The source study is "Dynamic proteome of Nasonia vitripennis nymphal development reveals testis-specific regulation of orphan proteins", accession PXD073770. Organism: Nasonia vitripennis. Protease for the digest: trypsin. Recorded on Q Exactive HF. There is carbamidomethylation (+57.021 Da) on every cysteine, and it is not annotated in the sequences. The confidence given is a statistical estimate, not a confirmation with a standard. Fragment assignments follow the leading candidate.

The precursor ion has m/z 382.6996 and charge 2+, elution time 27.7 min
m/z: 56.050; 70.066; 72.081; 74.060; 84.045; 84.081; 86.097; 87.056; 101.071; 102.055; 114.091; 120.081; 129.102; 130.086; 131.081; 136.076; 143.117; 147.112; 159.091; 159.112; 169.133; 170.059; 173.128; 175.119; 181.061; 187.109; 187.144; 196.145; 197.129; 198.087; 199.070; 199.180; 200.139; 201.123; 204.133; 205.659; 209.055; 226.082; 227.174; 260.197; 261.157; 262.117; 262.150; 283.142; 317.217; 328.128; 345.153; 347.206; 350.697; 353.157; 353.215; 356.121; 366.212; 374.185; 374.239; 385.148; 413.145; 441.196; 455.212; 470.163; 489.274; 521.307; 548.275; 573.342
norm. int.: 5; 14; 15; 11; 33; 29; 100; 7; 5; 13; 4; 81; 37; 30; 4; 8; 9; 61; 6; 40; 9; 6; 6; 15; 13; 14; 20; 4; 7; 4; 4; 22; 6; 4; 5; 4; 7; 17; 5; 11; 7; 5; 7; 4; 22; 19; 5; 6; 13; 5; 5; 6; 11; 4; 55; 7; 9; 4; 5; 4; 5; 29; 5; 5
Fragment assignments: 147.112 is y(1) +K; 260.197 is y(2) +I; 317.217 is y(3) +G; 374.239 is y(4) +G; 521.307 is y(5) +F; 261.157 is y(5)^2; 129.102 is y(1)-H2O; 130.086 is y(1)-NH3; 226.082 is b(2)-H2O; 102.055 is a(1); 374.185 is precursor-NH3^2; 262.117 is int. NF; 84.045 is imm. E-H2O; 84.081 is imm. K-NH3; 86.097 is imm. L/I; 87.056 is imm. N; 120.081 is imm. F
Peptide matches:
1. ENFGGIK - 0.99
PTMs: none; Precursor mass error: -2.4 ppm; Share of listed intensity explained: 58%; Bonds covered: 5 of 6; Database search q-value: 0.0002; Source protein: Fatty acid synthase (100121447, A0A7M7GC03); Position in protein: 1168-1174; Measured neutral mass: 763.385 Da